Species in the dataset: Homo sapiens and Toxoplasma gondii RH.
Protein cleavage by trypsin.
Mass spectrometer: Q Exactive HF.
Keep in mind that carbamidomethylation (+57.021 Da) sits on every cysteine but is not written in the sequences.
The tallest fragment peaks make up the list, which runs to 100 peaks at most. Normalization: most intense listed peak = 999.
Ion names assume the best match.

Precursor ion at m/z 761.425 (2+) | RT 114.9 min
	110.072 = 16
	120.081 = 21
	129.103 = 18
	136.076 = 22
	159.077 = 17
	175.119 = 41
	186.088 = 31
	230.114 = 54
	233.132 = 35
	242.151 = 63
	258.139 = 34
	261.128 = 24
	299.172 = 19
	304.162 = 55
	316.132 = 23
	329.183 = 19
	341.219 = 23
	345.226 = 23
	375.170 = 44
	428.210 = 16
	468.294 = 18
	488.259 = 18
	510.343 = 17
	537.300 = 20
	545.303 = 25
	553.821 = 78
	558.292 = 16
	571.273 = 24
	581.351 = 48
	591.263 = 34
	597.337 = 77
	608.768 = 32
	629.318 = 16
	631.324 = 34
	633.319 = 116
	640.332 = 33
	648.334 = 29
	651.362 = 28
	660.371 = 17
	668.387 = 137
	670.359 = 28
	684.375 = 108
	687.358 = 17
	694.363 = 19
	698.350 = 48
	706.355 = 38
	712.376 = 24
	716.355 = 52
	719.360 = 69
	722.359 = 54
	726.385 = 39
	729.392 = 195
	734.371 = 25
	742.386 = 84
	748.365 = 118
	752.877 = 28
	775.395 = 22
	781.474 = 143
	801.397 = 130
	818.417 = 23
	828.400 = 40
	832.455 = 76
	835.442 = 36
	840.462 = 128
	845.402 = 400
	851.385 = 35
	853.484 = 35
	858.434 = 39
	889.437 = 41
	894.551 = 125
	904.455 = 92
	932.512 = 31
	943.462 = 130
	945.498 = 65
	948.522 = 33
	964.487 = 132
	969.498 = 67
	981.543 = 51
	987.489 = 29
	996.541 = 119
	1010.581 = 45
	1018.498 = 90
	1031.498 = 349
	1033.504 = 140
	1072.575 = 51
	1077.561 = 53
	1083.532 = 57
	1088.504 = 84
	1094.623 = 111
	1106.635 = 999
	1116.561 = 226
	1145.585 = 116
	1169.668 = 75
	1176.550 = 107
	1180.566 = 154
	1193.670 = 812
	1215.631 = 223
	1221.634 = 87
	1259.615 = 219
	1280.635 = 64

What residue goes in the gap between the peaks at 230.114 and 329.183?
Difference 99.069, in line with valine (V) (residue mass 99.068).

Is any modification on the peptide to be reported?
Nope.

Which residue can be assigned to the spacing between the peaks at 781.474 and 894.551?
Here the gap is 113.077, a match for leucine or isoleucine (L/I) with its residue mass of 113.084.

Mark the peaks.
y1 = 175.119, y3 = 345.226, y5 = 581.351, y6 = 668.387, y7 = 781.474, y8 = 894.551, y10 = 1106.635, y10++ = 553.821, y11 = 1193.670, y11++ = 597.337, b2 = 159.077, b3 = 230.114, b4 = 329.183, y6-NH3 = 651.362, y10-NH3++ = 545.303, internal-AAV = 242.151, H immonium = 110.072

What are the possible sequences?
SAAVSPDILSHVAVR
P(correct): 99%
Competing matches: nothing close